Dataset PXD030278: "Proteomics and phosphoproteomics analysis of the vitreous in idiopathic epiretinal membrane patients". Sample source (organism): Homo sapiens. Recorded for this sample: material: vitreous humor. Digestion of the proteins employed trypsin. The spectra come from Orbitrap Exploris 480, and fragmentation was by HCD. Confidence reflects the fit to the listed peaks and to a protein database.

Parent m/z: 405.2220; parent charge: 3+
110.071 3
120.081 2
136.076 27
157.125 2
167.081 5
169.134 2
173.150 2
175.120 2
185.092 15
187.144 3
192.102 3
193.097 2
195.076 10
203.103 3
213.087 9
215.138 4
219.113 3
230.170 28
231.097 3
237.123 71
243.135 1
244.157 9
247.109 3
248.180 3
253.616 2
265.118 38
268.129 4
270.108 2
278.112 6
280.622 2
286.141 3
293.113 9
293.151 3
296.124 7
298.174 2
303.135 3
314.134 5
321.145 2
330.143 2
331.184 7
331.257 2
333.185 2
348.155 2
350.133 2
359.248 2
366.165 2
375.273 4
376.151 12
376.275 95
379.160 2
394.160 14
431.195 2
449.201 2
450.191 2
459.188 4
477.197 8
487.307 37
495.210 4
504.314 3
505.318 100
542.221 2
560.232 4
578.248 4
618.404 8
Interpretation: TYETTLEK(tmt) - 0.99
PTMs: a TMT 6/10/11-plex tag on K8
Bond coverage: 6 of 7
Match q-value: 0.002
Protein match: Albumin (ALB, P02768)
Location: 376-383
Protein's organism: Homo sapiens
Precursor neutral mass: 1212.644 Da
Assignments: 136.08 -> Imm-Y, 185.09 -> int(TT-H2O), 187.14 -> int(TL-CO), 203.10 -> int(TT), 213.09 -> int(ET-H2O), 215.14 -> int(TL), 230.17 -> tag ion, 231.10 -> int(ET), 237.12 -> a2, 243.14 -> int(LE), 244.16 -> y2-H2O++, 247.11 -> b2-H2O, 265.12 -> b2, 293.11 -> int(YE), 359.25 -> y1-NH3, 366.17 -> a3, 376.15 -> b3-H2O, 376.28 -> y1, 394.16 -> b3, 477.20 -> b4-H2O, 487.31 -> y2-H2O, 495.21 -> b4, 505.32 -> y2, 578.25 -> b5-H2O, 618.40 -> y3